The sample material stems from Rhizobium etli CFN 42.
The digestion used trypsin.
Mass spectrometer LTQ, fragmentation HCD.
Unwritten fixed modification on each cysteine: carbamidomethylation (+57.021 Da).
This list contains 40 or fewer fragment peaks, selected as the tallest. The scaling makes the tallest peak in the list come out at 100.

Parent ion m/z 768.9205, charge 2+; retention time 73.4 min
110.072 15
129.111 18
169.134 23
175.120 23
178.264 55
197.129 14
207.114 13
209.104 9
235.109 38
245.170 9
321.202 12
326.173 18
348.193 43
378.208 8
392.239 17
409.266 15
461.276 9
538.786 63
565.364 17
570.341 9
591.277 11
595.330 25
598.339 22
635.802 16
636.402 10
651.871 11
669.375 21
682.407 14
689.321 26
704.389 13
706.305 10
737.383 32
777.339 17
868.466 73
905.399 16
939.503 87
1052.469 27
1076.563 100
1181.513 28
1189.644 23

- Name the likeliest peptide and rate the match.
  AYIIHAGEVLTHGR
Confidence: 99%

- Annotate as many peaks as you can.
  * 175.120 = y1
* 682.407 = y6
* 868.466 = y8
* 939.503 = y9
* 1076.563 = y10
* 538.786 = y10²⁺
* 1189.644 = y11
* 595.330 = y11²⁺
* 651.871 = y12²⁺
* 235.109 = b2
* 348.193 = b3
* 461.276 = b4
* 598.339 = b5
* 669.375 = b6
* 207.114 = a2
* 570.341 = a5
* 209.104 = int HA
* 110.072 = Imm-H